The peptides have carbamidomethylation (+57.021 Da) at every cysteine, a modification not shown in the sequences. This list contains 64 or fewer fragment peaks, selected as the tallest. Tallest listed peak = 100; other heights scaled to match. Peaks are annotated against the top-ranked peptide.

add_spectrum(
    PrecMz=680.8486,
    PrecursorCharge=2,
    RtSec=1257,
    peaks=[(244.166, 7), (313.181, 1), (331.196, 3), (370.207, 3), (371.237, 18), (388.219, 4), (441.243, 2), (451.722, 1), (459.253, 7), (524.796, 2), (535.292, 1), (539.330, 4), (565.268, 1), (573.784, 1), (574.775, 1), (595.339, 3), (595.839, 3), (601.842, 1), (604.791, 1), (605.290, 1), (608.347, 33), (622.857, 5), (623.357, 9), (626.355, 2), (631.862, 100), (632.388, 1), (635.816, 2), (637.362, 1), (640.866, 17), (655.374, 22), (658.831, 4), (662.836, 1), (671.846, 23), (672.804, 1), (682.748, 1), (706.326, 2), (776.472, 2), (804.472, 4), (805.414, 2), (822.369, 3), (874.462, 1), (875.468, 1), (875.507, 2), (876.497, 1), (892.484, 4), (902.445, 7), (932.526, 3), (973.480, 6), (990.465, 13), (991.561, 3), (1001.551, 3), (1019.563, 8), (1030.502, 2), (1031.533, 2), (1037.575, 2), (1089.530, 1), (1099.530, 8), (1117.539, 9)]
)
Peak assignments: y_2+ at 244.166, y_3-H2O+ at 313.181, y_3+ at 331.196, y_4-H2O+ at 441.243, b_7++ at 451.722, y_4+ at 459.253, p-H3PO4++ at 631.862, y_6-H2O+ at 637.362, y_6+ at 655.374, p-H2O++ at 671.846, b_5+ at 706.326, b_7+ at 902.445, b_8+ at 1030.502, b_9-H2O+ at 1099.530, b_9+ at 1117.539
Top candidate: Y[Phospho]VILHVPQSPK - 0.85
PTMs: phosphorylation on Y1 | Cleavages seen: 4 of 10 | Protein match: Villin-like protein (VILL, O15195) | Organism: Homo sapiens | Observed mass: 1359.683 Da

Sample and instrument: The material is from Homo sapiens. The proteins underwent trypsin digestion. The measurements were made on autoflex.